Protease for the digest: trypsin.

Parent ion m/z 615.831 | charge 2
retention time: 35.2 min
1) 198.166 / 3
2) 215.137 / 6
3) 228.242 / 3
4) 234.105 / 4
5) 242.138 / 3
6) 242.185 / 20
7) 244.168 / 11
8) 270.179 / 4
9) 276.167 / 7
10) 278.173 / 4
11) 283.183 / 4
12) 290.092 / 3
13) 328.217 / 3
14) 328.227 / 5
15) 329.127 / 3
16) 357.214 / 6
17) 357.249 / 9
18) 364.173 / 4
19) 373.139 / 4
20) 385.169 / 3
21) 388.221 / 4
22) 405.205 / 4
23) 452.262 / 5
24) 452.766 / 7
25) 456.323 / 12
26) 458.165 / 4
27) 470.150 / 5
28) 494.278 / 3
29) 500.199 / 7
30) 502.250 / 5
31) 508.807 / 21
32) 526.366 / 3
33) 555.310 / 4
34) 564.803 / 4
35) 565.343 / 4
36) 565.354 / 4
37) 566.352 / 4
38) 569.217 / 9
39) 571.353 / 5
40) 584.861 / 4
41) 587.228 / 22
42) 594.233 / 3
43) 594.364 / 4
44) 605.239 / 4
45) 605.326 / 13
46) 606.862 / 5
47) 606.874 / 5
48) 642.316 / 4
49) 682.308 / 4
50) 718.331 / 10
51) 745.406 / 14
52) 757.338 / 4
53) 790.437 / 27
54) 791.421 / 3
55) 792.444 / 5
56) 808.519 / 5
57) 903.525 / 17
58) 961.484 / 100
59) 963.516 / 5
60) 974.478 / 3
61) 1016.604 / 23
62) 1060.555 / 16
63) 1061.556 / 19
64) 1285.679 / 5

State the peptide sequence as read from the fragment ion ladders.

The uncharged mass of the precursor at m/z 615.831 (2+) is 1229.647 Da.

The y series is read from the C-terminus and starts from water plus a proton (19.018):
y2 244.168: +225.150 = a gap that fits K + P (order open)
y3 357.249: +113.081 = L/I
y4 456.323: +99.074 = V
y5 571.353: +115.030 = D
y7 745.406: +174.053 = a gap consistent with S + S
y9 961.484: +216.078 = a gap that fits D + T, or E + S (order open)
y10 1060.555: +99.071 = V
What remains between the final y ion and the whole peptide (MH+)? 170.10 = L/I with the terminal +57.02

Reading from the N-terminal end, the b series starts at a proton (1.007):
b2 270.179: +269.172 = a gap that fits L/I + R (order open)
b3 357.214: +87.035 = S

Between the cleavages of b 357.214 and y 745.406, by the precursor mass: 129.04 = E

Together the steps give (cam)-LVSE<174.053>DVL<225.150>, with each open stretch written as its mass. L is written for L/I.

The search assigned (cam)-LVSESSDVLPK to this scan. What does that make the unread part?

SS weighs 174.064, for the gap of 174.053.
PK weighs 225.148, for the gap of 225.150.
Calculated mass 1229.650 Da; observed 1229.647 Da.

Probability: 0.85
Peaks accounted for: 242.19 is a2+, 244.17 is y2+, 270.18 is b2+, 357.21 is b3+, 357.25 is y3+, 456.32 is y4+, 571.35 is y5+, 642.32 is b6-H2O+, 745.41 is y7+, 757.34 is b7-H2O+, 961.48 is y9+, 1060.56 is y10+, 1061.56 is y10+ isotope